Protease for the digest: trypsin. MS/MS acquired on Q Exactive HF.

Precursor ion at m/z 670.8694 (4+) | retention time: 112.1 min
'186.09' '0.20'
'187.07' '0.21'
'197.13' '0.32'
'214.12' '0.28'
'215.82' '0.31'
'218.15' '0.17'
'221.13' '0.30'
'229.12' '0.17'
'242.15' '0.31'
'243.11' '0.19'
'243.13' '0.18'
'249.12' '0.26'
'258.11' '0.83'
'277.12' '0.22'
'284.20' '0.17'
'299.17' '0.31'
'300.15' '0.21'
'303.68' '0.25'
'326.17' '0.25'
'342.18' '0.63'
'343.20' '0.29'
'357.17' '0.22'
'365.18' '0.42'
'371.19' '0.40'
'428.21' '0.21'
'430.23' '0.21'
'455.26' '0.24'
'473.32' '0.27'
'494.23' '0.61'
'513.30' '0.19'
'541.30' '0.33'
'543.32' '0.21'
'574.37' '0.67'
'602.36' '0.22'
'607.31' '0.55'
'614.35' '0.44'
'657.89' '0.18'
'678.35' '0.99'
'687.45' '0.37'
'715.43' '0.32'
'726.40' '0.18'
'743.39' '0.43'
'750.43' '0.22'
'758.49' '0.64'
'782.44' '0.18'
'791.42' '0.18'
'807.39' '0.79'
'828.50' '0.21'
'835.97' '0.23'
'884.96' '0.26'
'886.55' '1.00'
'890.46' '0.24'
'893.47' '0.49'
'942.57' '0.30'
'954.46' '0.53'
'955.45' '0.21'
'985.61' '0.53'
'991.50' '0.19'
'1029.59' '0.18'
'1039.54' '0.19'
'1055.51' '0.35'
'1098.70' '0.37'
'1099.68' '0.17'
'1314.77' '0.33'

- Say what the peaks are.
  473.32 -> y4+ | 574.37 -> y5+ | 687.45 -> y6+ | 758.49 -> y7+ | 886.55 -> y8+ | 985.61 -> y9+ | 1098.70 -> y10+ | 1314.77 -> y12+ | 657.89 -> y12++ | 750.43 -> y14++ | 835.97 -> y16++ | 893.47 -> y17++ | 258.11 -> b3+ | 371.19 -> b4+ | 541.30 -> b6+ | 782.44 -> b9+ | 884.96 -> y17-NH3++ | 343.20 -> a4+ | 513.30 -> a6+ | 242.15 -> internal-GIA | 284.20 -> internal-IIG | 299.17 -> internal-VQA | 300.15 -> internal-GEI | 357.17 -> internal-AGID

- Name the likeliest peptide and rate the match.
  AGEIIGIAGIDGNGQSELVQAITGLRK
Probability correct: 99%
Other contenders: none found
Probable co-eluting peptide: VNQIGTLTETFEAIEM[+15.9949]AK/3 at m/z 671.01, with 214.12 -> b2+ | 218.15 -> y2+ | 342.18 -> b3+ | 365.18 -> y3+ | 455.26 -> b4+ | 494.23 -> y4+ | 607.31 -> y5+ | 678.35 -> y6+ | 807.39 -> y7+ | 954.46 -> y8+ | 1055.51 -> y9+